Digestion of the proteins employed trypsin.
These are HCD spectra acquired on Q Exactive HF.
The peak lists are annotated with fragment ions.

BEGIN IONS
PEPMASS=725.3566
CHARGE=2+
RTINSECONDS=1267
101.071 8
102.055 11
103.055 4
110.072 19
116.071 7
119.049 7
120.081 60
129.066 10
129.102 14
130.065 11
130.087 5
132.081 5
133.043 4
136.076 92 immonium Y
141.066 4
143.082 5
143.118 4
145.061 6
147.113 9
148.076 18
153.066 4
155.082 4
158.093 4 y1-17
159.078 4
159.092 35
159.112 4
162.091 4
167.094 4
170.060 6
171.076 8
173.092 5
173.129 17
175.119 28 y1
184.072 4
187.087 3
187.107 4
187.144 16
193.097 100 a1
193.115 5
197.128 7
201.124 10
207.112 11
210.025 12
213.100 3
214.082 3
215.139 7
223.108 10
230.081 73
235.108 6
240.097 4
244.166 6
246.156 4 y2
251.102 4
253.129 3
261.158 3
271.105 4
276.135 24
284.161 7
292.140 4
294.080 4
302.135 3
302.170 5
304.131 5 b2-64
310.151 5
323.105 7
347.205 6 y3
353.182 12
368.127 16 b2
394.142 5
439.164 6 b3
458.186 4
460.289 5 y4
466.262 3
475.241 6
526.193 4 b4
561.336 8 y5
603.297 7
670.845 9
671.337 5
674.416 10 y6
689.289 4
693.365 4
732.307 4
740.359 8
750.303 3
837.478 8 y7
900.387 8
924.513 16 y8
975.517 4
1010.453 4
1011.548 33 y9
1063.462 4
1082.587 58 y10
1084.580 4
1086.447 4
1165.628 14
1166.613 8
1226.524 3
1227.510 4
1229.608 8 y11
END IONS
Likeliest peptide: [Carbamidomethyl]-YM[Oxidation]ASSYLTLTAR
P(correct): 85%
Chemical formula: C63H100N16O21S
Calculated monoisotopic mass: 1448.6970 Da
Precursor error: +1.2 ppm
Precursor neutral mass: 1448.699 Da
Residues whose order the peaks leave open: none